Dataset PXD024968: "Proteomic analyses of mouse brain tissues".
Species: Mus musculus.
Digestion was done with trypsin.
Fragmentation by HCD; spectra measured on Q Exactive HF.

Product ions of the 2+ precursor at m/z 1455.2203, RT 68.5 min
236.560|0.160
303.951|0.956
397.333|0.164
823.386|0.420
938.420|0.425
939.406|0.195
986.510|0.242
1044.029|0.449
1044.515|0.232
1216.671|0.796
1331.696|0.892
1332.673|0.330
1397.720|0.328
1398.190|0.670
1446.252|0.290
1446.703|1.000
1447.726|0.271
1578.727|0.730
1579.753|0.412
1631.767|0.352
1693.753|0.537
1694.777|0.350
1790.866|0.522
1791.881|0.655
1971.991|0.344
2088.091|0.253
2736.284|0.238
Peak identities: 1216.671 y10 | 1331.696 y11 +D | 1446.703 y12 +D | 1631.767 y14 +GQ | 1971.991 y17 +ALR | 986.510 y17++ | 1044.029 y18++ +D | 1397.720 y24++ | 823.386 b7 | 938.420 b8 +D | 1578.727 b14 | 1693.753 b15 +D
Leading candidate: DTQLHLDDALRGQDDLKEQLAMVER
Confidence in the match: 90%
Mods: none | Elemental formula: C121H201N37O44S | Theoretical neutral mass: 2908.4349 Da | Precursor error: -3.0 ppm | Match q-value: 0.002 | Protein match: Myosin-4 (Myh4, Q5SX39) | Organism: Mus musculus | Neutral mass: 2908.426 Da | Order not shown by the fragments: T2-D7, A9-R11, G12-Q13, L16-R25